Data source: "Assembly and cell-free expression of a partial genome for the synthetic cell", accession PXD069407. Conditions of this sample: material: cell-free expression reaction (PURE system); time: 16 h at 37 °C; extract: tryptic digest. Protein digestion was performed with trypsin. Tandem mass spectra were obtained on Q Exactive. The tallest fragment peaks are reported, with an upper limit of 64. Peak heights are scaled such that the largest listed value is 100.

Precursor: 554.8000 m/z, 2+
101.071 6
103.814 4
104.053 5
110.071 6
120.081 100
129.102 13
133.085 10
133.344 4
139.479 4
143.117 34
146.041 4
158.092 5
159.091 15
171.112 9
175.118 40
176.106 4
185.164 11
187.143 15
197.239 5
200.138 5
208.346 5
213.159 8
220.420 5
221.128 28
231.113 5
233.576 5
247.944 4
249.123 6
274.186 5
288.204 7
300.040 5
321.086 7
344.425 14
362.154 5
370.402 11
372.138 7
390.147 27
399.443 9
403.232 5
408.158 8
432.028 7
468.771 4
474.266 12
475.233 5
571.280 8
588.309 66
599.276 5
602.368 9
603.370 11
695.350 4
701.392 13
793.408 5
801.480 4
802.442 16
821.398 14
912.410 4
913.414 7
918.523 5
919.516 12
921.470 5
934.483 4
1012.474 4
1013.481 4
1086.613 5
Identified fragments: nothing assigned
Putative peptide: unidentified